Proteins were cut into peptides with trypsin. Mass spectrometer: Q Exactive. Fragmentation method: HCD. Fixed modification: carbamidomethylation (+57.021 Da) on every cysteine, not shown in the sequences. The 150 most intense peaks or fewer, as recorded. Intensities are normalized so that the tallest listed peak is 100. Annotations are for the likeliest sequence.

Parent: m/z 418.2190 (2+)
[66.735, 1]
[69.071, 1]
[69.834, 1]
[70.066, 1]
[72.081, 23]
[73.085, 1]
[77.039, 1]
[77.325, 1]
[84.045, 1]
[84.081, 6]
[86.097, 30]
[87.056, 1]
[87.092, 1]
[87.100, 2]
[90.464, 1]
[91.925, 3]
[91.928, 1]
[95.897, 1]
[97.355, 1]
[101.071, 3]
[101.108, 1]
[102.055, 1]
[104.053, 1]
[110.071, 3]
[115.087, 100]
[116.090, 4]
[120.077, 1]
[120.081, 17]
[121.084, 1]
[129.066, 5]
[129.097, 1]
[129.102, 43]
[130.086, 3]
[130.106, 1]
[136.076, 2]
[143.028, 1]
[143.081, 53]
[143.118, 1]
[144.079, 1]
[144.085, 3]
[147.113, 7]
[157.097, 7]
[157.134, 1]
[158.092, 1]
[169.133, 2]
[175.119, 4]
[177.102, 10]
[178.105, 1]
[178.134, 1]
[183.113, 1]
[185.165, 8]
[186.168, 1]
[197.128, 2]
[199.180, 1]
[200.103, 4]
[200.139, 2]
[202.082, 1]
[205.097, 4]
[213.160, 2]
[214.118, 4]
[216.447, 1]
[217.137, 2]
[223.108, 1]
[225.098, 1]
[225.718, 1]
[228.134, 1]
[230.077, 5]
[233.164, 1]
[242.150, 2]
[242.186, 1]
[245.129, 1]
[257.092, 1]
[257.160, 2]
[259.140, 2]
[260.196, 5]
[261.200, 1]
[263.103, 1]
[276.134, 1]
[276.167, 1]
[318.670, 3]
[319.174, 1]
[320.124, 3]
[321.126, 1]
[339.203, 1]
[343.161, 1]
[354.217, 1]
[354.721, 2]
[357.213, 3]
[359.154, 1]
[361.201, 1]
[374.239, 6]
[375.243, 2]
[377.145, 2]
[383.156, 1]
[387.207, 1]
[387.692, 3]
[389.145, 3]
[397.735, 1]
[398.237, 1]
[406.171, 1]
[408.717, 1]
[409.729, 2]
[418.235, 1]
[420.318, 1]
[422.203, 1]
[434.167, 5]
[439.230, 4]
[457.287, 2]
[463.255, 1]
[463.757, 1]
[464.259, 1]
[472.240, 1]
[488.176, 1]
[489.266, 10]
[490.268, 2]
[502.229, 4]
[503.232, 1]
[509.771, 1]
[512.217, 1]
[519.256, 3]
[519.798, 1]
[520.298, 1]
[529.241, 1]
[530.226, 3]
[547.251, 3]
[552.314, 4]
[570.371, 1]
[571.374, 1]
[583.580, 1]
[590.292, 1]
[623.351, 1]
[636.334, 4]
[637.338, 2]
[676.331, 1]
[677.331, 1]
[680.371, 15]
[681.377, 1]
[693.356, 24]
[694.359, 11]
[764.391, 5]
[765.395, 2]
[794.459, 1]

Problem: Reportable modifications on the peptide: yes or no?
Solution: None to report.

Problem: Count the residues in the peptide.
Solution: The peptide is 8 residues long.

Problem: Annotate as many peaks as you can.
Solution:
  84.081 Imm-K-NH3
  86.097 Imm-L/I
  87.056 Imm-N
  87.100 Imm-L/I M+1
  101.071 internal-AG-CO
  101.108 Imm-K
  115.087 a2
  116.090 a2 M+1
  120.081 Imm-F
  121.084 Imm-F M+1
  129.066 internal-AG
  129.102 y1-H2O
  130.086 y1-NH3
  130.106 y1-H2O M+1
  143.081 b2
  144.085 b2 M+1
  147.113 y1
  177.102 internal-GF-CO
  178.105 internal-GF-CO M+1
  200.103 b3
  200.139 internal-NL-CO
  202.082 internal-DN-CO
  205.097 internal-GF
  228.134 internal-NL
  230.077 internal-DN
  242.186 y2-H2O
  260.196 y2
  261.200 y2 M+1
  263.103 internal-FD
  276.134 internal-AGF
  318.670 y5^2+
  319.174 y5^2+ M+1
  320.124 internal-GFD
  321.126 internal-GFD M+1
  343.161 internal-DNL
  357.213 y3-NH3
  374.239 y3
  375.243 y3 M+1
  377.145 internal-FDN
  434.167 internal-GFDN
  472.240 y4-NH3
  489.266 y4
  490.268 y4 M+1
  636.334 y5
  637.338 y5 M+1
  676.331 y6-NH3
  677.331 y6-NH3 M+1
  693.356 y6
  694.359 y6 M+1
  764.391 y7
  765.395 y7 M+1

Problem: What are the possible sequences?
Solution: AAGFDNLK (0.99)
Probable second peptide in the scan: VILMSHLGRPK [z=3] - b2 213.160, b4 457.287, y5 570.371, b6 681.377, b7 794.459